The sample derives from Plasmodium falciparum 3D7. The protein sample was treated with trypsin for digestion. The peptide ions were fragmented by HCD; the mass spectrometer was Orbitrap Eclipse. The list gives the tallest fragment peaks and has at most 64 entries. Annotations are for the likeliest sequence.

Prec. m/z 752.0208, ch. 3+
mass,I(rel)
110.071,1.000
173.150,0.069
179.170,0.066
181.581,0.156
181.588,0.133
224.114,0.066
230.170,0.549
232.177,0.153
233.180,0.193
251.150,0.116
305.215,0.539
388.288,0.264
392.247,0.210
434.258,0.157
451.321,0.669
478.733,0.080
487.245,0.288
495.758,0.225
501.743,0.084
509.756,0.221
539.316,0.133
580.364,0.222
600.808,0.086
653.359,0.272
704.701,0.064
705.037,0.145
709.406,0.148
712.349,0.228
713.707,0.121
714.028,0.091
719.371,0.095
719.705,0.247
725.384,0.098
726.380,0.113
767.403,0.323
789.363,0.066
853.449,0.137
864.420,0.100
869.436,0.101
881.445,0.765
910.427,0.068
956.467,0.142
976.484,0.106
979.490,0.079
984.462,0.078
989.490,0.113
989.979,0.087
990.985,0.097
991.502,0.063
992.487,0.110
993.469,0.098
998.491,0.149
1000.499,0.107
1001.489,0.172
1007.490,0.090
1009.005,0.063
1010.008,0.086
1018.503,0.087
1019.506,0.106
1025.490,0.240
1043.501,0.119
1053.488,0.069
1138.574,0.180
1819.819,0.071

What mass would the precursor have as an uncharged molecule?
2253.041 Da, which is the difference m/z − 1.00728 multiplied by 3.

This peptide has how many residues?
13 residues long.

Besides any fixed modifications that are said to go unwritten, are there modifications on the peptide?
Yes. Modification(s): a TMTpro tag on the N-terminus, phosphorylation on S8, carbamidomethylation on C10 and a TMTpro tag on K13.

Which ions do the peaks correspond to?
110.07 -> Imm-H, 251.15 -> int(HL), 305.22 -> intact tag, 392.25 -> b1, 451.32 -> y1, 509.76 -> b6^2, 539.32 -> b2, 580.36 -> y2, 600.81 -> b8-H3PO4^2, 653.36 -> b3, 709.41 -> y3, 767.40 -> b4, 853.45 -> a5, 864.42 -> b5-NH3, 869.44 -> y4, 881.45 -> b5, 956.47 -> y5, 1000.50 -> b6-H2O, 1018.50 -> b6, 1019.51 -> b6 M+1, 1025.49 -> y6-H3PO4, 1138.57 -> y7-H3PO4

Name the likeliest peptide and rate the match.
(tmtpro)-SFNNNHLS(ph)SC(cam)EEK(tmtpro)
Certainty: 0.99

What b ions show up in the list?
b1, b2, b3, b4, b5 and b6.